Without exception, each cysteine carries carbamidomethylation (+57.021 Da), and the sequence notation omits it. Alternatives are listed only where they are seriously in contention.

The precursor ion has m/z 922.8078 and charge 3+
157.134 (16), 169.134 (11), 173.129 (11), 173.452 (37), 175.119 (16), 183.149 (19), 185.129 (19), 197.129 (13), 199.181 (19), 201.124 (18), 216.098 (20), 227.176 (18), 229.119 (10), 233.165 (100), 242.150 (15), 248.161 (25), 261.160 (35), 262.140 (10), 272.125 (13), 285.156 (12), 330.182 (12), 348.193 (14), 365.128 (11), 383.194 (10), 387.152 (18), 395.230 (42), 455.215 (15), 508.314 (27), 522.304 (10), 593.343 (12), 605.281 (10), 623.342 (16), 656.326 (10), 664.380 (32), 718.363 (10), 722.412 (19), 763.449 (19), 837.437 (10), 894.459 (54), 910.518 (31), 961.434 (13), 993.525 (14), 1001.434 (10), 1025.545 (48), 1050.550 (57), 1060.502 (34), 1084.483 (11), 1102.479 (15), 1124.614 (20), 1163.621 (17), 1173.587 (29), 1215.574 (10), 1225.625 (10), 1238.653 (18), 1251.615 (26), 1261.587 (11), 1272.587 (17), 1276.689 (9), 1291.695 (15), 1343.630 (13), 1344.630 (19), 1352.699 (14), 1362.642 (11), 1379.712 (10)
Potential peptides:
#1 FISLENAYHGETIGALGVGDVDIFTK [99%]
Modifications: none | Elemental formula: C126H192N30O40 | Bond coverage: 14 of 25 | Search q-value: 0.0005 | Order not fixed by the main ion series: F1-I2, L4-E11, G14-L16, T25-K26
Assignments: int AL-CO at 157.134; int IS-CO at 173.129; int AL at 185.129; int IS at 201.124; int DI at 229.119; a2 at 233.165; int IGA at 242.150; y2 at 248.161; b2 at 261.160; int VGD at 272.125; b3-H2O at 330.182; b3 at 348.193; int GDVD at 387.152; y3 at 395.230; y4 at 508.314; y5 at 623.342; y6 at 722.412; y7 at 837.437; y8 at 894.459; y9 at 993.525; y10 at 1050.550; b24-NH3^2+ at 1251.615; b11 at 1261.587; y13 at 1291.695; b12-H2O at 1344.630; b12 at 1362.642
Likely also present: FGCQNNVDFVAASFIR (2+), giving y1 at 175.119; b3 at 365.128; y4 at 522.304; y5 at 593.343; y6 at 664.380; y7 at 763.449; y8 at 910.518; y9 at 1025.545; y10 at 1124.614; y11 at 1238.653; y12 at 1352.699

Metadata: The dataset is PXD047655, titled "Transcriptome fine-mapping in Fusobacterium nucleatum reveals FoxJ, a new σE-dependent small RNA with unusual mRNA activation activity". Sample source (organism): Fusobacterium nucleatum subsp. nucleatum ATCC 23726. Sample conditions: strain: ATCC 23726; material: cells; genome: NZ_CP028109.1. For digestion, trypsin was used. Acquisition details: instrument Orbitrap Fusion, fragmentation HCD.